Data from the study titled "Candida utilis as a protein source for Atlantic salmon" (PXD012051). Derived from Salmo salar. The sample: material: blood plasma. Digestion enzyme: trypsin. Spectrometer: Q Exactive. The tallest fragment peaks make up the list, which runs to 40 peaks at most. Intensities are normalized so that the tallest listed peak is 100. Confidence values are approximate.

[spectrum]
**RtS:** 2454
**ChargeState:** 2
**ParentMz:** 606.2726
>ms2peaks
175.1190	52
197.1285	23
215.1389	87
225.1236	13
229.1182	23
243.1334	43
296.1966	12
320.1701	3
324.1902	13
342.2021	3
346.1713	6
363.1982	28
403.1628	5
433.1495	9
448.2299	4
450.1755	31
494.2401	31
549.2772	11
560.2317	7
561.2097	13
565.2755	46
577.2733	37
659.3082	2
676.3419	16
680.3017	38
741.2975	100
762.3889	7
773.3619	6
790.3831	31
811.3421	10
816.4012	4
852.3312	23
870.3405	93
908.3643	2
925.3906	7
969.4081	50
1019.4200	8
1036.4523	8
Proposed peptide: ELVEYQC[Carbamidomethyl]DR
ID confidence: 99%
Modified residues: carbamidomethylation on C7; Molecular formula: C50H78N14O19S; Matched intensity: 62%; Bonds covered: 5 of 8; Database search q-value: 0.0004; Protein match: C4b-binding protein alpha chain-like isoform X1 (LOC106612146, A0ABM3FA09); Protein's organism: Salmo salar; Precursor neutral mass: 1210.531 Da; Order taken from the database: E1-L2, Y5-Q6, C7-D8
Identified fragments: 175.1190 is y1; 450.1755 is y3; 741.2975 is y5; 870.3405 is y6; 969.4081 is y7; 243.1334 is b2; 342.2021 is b3; 433.1495 is y3-NH3; 561.2097 is y4-NH3; 852.3312 is y6-H2O; 225.1236 is b2-H2O; 324.1902 is b3-H2O; 1019.4200 is b8-H2O; 215.1389 is a2; 229.1182 is VE internal